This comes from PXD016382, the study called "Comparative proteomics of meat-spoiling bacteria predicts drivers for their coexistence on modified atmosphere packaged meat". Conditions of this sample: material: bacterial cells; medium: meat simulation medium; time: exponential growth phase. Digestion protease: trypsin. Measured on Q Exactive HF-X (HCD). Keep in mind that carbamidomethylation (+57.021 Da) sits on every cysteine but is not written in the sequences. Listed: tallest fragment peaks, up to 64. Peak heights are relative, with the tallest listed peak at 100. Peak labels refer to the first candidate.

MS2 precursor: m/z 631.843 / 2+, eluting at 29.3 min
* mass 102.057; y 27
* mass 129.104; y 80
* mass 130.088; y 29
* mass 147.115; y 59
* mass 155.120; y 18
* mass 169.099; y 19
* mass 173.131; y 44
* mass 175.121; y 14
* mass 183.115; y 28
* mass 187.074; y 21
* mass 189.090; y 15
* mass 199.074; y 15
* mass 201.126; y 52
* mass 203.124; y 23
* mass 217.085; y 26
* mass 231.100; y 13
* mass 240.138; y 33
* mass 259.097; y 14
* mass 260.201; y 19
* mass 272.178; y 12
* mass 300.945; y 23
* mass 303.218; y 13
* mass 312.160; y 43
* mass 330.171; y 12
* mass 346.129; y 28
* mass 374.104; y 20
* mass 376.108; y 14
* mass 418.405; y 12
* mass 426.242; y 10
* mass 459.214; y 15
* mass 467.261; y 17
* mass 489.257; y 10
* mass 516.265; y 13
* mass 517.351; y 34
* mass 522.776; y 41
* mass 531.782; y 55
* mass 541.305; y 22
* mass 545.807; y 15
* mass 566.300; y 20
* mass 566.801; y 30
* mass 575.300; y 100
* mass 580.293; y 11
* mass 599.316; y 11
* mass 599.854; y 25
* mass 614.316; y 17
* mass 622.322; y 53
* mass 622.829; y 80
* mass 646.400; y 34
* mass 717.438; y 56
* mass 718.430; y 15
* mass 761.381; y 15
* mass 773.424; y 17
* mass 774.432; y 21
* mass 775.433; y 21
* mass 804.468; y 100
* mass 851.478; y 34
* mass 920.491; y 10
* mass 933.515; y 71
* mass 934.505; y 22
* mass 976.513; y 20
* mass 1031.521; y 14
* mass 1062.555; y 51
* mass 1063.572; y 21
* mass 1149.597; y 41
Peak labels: immonium E at 102.057, y1-H2O at 129.104, y1-NH3 at 130.088, y1 at 147.115, a2 at 173.131, b2-H2O at 183.115, int. SE-CO at 189.090, int. SE-H2O at 199.074, b2 at 201.126, int. SE at 217.085, int. ET at 231.100, int. EE at 259.097, y2 at 303.218, b3-H2O at 312.160, b3 at 330.171, int. SEE at 346.129, b4 at 459.214, y8++ at 467.261, y4 at 517.351, y9-H2O++ at 522.776, y9++ at 531.782, y10-H2O++ at 566.300, y10++ at 575.300, precursor-H2O++ at 622.829, y5 at 646.400, y6 at 717.438, y7 at 804.468, y8 at 933.515, y9 at 1062.555, y10 at 1149.597
Top hit: LSEESAETLRK, probability 0.99
Modified residues: none | Calculated monoisotopic mass: 1261.6514 Da | Share of listed intensity explained: 65% | Backbone bonds with an ion: 9 of 10 | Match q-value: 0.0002 | Protein's organism: Carnobacterium maltaromaticum | Precursor neutral mass: 1261.671 Da | Residues whose order the peaks leave open: T8-L9